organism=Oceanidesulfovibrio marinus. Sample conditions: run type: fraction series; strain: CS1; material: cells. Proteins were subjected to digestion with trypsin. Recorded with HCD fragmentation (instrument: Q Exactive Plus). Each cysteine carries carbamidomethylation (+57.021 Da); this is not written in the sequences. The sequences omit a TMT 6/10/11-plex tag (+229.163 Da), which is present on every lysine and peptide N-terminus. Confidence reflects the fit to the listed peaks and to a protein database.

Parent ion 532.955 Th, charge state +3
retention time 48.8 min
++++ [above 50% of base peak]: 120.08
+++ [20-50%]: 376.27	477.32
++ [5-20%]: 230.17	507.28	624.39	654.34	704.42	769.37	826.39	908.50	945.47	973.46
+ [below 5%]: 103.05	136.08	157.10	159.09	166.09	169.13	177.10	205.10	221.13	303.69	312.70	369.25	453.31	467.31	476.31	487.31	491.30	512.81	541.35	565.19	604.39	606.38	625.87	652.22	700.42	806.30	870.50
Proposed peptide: YGGFDGFFTK (very high, 99%)
Modifications: only the fixed ones | Matched intensity: 77% | Cleavages seen: 7 of 9 | Precursor neutral mass: 1595.843 Da | Order not fixed by the main ion series: Y1-G3
Identified fragments:
immonium F 120.08
immonium Y 136.08
int(GF-CO) 177.10
int(GF) 205.10
cleaved tag 230.17
y3-H2O++ 303.69
y3++ 312.70
y1 376.27
y2 477.32
b3 507.28
y3-H2O 606.38
y3 624.39
b4 654.34
b5 769.37
b6 826.39
a7 945.47
b7 973.46